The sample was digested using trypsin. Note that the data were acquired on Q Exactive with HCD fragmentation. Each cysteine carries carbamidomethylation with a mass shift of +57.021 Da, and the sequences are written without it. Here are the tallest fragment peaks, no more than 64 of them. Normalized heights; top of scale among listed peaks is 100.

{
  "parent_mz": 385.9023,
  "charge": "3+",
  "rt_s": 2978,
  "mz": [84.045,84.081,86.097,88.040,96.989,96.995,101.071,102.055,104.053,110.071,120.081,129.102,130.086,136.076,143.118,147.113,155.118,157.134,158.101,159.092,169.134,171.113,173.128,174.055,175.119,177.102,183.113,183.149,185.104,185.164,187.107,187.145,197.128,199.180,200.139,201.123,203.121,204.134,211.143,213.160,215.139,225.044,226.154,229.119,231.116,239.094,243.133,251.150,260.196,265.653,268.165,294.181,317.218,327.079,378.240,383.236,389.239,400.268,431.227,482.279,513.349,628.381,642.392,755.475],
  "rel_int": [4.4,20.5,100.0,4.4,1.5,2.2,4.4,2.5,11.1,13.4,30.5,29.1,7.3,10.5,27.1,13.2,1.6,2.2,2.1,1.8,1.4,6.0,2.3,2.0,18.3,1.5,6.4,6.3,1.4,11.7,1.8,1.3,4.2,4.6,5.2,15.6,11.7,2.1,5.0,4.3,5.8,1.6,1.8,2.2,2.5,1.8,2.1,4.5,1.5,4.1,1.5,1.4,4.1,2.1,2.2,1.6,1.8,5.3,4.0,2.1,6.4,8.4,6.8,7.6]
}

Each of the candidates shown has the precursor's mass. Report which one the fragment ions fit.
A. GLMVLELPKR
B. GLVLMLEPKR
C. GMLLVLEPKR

A

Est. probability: 99%
Peak labels: 175.119 = y1, 400.268 = y3, 513.349 = y4, 642.392 = y5, 755.475 = y6, 378.240 = y6++, 171.113 = b2, 383.236 = y3-NH3, 143.118 = a2, 183.149 = int LP-CO, 185.164 = int VL-CO, 203.121 = int MV-CO, 211.143 = int LP, 213.160 = int VL, 215.139 = int LE-CO, 226.154 = int PK, 231.116 = int MV, 243.133 = int LE, 84.045 = imm E-H2O, 84.081 = imm K-NH3, 86.097 = imm L/I, 102.055 = imm E, 104.053 = imm M